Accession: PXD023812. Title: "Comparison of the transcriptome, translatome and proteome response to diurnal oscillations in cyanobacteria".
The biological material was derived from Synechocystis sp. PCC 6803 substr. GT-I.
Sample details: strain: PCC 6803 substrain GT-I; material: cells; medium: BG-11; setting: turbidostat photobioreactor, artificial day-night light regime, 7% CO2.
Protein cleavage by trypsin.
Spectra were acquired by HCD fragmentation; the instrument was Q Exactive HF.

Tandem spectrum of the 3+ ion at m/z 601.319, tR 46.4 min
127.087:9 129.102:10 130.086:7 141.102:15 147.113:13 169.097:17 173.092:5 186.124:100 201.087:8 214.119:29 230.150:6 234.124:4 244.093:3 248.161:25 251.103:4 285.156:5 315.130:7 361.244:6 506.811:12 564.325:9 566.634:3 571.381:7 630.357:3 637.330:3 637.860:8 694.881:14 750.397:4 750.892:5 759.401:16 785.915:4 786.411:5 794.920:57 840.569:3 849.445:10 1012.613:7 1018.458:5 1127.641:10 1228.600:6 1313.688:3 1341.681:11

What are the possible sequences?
{"NVAENFN(deam)GDRLPLLTK": 0.99}

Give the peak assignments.
147.113 (y1) | 248.161 (y2) | 361.244 (y3) | 571.381 (y5) | 840.569 (y7) | 1012.613 (y9) | 506.811 (y9++) | 1127.641 (y10) | 564.325 (y10++) | 637.860 (y11++) | 694.881 (y12++) | 759.401 (y13++) | 794.920 (y14++) | 214.119 (b2) | 285.156 (b3) | 129.102 (y1-H2O) | 130.086 (y1-NH3) | 230.150 (y2-H2O) | 750.397 (y13-H2O++) | 750.892 (y13-NH3++) | 785.915 (y14-H2O++) | 786.411 (y14-NH3++) | 186.124 (a2) | 173.092 (internal AE-CO) | 201.087 (internal AE) | 244.093 (internal EN) | 315.130 (internal AEN)